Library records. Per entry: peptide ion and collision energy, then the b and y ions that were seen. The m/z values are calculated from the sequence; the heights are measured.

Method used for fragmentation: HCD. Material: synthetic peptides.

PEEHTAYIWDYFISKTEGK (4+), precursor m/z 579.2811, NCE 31
147.11(42) <y1>
204.13(34) <y2>
247.11(13) <b4(2+)>
297.63(43) <b5(2+)>
333.15(40) <b6(2+)>
381.72(15) <y7(2+)>
414.68(39) <b7(2+)>
434.22(28) <y4>
455.26(15) <y8(2+)>
493.20(13) <b4>
496.26(11) <y12(3+)>
536.79(33) <y9(2+)>
562.32(29) <y5>
594.30(33) <y10(2+)>
621.77(74) <b10(2+)>
649.35(100) <y6>
665.29(36) <b6>
687.34(90) <y11(2+)>
743.88(38) <y12(2+)>
762.44(81) <y7>
825.41(39) <y13(2+)>
828.35(50) <b7>
909.50(34) <y8>
941.44(37) <b8>
1072.57(18) <y9>
1187.59(16) <y10>
1373.67(11) <y11>

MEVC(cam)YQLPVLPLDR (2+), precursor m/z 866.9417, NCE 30
175.12(9) <y1>
261.09(23) <b2>
290.15(1) <y2>
360.16(11) <b3>
500.28(34) <y4>
520.19(7) <b4>
613.37(8) <y5>
683.25(3) <b5>
712.44(2) <y6>
809.49(100) <y7>
811.31(6) <b6>
922.57(24) <y8>
924.40(9) <b7>
1050.63(19) <y9>
1213.69(17) <y10>
1373.72(12) <y11>
1472.79(4) <y12>

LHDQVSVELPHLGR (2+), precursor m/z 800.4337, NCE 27
175.12(10) <y1>
232.14(18) <y2>
251.15(73) <b2>
345.22(5) <y3>
366.18(34) <b3>
494.24(39) <b4>
579.34(91) <y5>
593.30(62) <b5>
675.36(5) <y12(2+)>
680.34(9) <b6>
692.42(26) <y6>
743.89(49) <y13(2+)>
779.40(17) <b7>
821.46(36) <y7>
908.45(19) <b8>
920.53(20) <y8>
1007.56(100) <y9>
1021.53(32) <b9>
1106.63(27) <y10>
1234.69(23) <y11>
1349.72(61) <y12>
1368.73(8) <b12>

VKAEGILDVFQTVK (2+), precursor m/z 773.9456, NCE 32
147.11(26) <y1>
228.17(67) <b2>
246.18(17) <y2>
299.21(31) <b3>
347.23(26) <y3>
413.74(1) <b8(2+)>
428.25(15) <b4>
463.27(1) <b9(2+)>
475.29(24) <y4>
485.27(7) <b5>
598.36(19) <b6>
600.83(1) <b11(2+)>
622.36(43) <y5>
651.36(3) <b12(2+)>
660.36(2) <y12(2+)>
711.44(10) <b7>
721.42(35) <y6>
724.41(58) <y13(2+)>
826.47(14) <b8>
836.45(41) <y7>
925.54(12) <b9>
949.54(67) <y8>
1062.62(15) <y9>
1072.60(6) <b10>
1119.64(61) <y10>
1200.66(3) <b11>
1248.68(38) <y11>
1301.71(9) <b12>
1319.72(100) <y12>
1400.78(2) <b13>
1447.82(1) <y13>

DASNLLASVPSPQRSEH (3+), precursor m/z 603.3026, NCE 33
156.08(40) <y1>
187.07(34) <b2>
274.10(10) <b3>
285.12(1) <y2>
372.15(2) <y3>
377.19(27) <y6(2+)>
388.15(12) <b4>
420.70(9) <y7(2+)>
469.23(100) <y8(2+)>
501.23(19) <b5>
518.76(11) <y9(2+)>
528.25(3) <y4>
562.28(8) <y10(2+)>
597.80(25) <y11(2+)>
614.31(2) <b6>
654.34(16) <y12(2+)>
656.31(1) <y5>
710.88(3) <y13(2+)>
753.36(17) <y6>
767.90(2) <y14(2+)>
772.38(1) <b8>
811.42(3) <y15(2+)>
840.40(8) <y7>
937.45(72) <y8>
1036.52(2) <y9>
1123.55(4) <y10>
1152.59(1) <b12>
1194.59(3) <y11>
1307.67(1) <y12>

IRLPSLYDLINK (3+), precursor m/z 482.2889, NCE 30
147.11(9) <y1>
240.67(1) <b4(2+)>
244.17(1) <y4(2+)>
261.16(49) <y2>
270.19(9) <b2>
284.18(9) <b5(2+)>
340.73(3) <b6(2+)>
374.24(28) <y3>
383.21(9) <y6(2+)>
383.28(17) <b3>
422.26(3) <b7(2+)>
479.77(1) <b8(2+)>
487.32(36) <y4>
536.31(1) <b9(2+)>
567.36(90) <b5>
602.35(86) <y5>
666.39(1) <y11(2+)>
680.45(100) <b6>
765.41(60) <y6>
843.51(5) <b7>
878.50(6) <y7>
958.54(14) <b8>
1071.62(3) <b9>

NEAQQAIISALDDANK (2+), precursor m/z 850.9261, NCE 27
147.11(17) <y1>
244.09(64) <b2>
315.13(37) <b3>
443.19(22) <b4>
562.25(20) <y5>
571.25(19) <b5>
642.28(39) <b6>
675.33(19) <y6>
729.38(9) <y14(2+)>
746.37(27) <y7>
755.37(29) <b7>
833.40(100) <y8>
946.48(100) <y9>
1059.57(50) <y10>
1130.61(62) <y11>
1258.66(54) <y12>
1369.66(20) <b13>
1386.72(15) <y13>
1457.76(16) <y14>

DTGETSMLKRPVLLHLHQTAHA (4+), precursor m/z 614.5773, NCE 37
200.10(35) <y4(2+)>
217.08(90) <b2>
227.11(100) <y2>
298.15(13) <y3>
332.66(28) <y6(2+)>
399.20(42) <y4>
457.73(23) <y8(2+)>
527.26(23) <y5>
622.36(16) <y16(3+)>
651.37(32) <y17(3+)>
664.32(68) <y6>
685.05(41) <y18(3+)>
686.37(21) <b18(3+)>
728.07(21) <y19(3+)>
747.08(56) <y20(3+)>
777.40(45) <y7>
810.98(19) <y14(2+)>
867.52(20) <y15(2+)>
976.55(31) <y17(2+)>